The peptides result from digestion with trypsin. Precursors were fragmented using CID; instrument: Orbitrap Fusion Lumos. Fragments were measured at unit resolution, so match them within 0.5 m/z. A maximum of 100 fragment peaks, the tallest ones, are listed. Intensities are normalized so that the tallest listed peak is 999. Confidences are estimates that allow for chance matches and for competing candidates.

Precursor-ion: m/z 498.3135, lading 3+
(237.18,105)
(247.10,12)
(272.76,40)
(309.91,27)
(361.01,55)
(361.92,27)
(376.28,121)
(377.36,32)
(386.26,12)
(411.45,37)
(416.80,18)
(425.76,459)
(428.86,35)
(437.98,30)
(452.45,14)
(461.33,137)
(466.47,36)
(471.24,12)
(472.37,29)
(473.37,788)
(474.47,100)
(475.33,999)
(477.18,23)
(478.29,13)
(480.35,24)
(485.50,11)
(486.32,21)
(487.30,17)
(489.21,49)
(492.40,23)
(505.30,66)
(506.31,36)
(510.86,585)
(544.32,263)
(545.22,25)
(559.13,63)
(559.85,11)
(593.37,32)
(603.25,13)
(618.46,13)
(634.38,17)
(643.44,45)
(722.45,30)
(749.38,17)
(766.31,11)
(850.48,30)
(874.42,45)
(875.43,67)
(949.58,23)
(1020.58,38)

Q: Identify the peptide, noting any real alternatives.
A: {"[TMT6plex]-HLLEQVAPK[TMT6plex]": "99%"}

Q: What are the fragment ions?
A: 237.18 y2++; 272.76 y3++; 376.28 y1+; 377.36 y1+ isotope; 425.76 b5++; 473.37 y2+; 474.47 y2+ isotope; 475.33 b6++; 480.35 b2+; 510.86 b7++; 544.32 y3+; 545.22 y3+ isotope; 593.37 b3+; 643.44 y4+; 722.45 b4+; 850.48 b5+; 949.58 b6+; 1020.58 b7+

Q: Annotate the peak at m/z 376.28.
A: It is y1+ at m/z 376.28: the last residue (K), charge 1+.

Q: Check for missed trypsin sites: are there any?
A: None.

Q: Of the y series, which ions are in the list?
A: y1, y2, y3 and y4.